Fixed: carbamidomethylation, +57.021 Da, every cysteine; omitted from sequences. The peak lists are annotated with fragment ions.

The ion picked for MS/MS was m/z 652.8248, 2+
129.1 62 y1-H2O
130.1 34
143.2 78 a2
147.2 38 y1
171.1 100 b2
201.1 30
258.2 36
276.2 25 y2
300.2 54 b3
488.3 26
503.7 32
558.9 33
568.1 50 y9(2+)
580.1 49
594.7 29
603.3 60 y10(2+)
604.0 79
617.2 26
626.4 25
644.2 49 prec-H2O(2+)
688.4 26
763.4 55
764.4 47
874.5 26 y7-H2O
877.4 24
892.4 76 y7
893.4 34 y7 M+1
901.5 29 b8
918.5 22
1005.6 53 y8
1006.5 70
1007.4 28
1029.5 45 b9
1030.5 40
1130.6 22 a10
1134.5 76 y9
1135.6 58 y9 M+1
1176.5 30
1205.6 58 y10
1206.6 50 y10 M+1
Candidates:
1) VAEIEHAEKEK + a sodium ion in place of a proton (+21.982 Da) (site open)	90%
Organism: Homo sapiens
Precursor neutral mass: 1303.635 Da

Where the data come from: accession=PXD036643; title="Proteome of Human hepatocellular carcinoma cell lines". The sample derives from Homo sapiens. Conditions of this sample: run type: fraction series; strain: HCCLM3; material: cultured cells; health: hepatocellular carcinoma; medium: DMEM with 10% fetal bovine serum; extract: whole-cell lysate tryptic peptides, high-pH reversed-phase fractionated; fraction: 1. Digested with trypsin. Acquisition details: instrument Q Exactive HF, fragmentation HCD. MS2 resolution: low (0.5 m/z tolerance).